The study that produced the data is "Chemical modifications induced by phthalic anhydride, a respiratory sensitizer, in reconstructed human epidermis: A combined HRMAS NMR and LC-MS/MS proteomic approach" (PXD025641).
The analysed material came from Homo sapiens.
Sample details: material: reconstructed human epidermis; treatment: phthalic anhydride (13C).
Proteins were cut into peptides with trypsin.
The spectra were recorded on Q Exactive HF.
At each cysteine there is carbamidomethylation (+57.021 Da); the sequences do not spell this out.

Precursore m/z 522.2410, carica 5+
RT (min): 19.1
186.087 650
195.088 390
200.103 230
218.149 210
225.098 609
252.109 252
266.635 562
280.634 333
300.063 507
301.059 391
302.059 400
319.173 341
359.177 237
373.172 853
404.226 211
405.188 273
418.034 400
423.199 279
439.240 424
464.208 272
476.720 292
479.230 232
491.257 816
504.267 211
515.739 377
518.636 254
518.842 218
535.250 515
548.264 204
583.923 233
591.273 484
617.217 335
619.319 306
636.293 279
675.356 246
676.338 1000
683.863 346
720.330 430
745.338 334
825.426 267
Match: [Delta:H(2)C(2)]-HGTTHGQIGDTTGHSHSGHGQSTQR (outside chance)
Neutral mass: 2606.169 Da
Annotated peaks: 404.226 y(3)+; 491.257 y(4)+; 619.319 y(5)+; 676.338 y(6)+; 479.230 y(9)++; 591.273 y(11)++; 583.923 y(17)+++; 423.199 b(4)+; 280.634 b(5)++; 745.338 b(7)+; 373.172 b(7)++; 515.739 b(10)++; 405.188 b(4)-H2O+; 636.293 b(13)-H2O++; 518.636 precursor-H2O^5; 518.842 precursor-NH3^5; 186.087 int. GQ; 195.088 int. HG; 225.098 int. HS; 252.109 int. GHG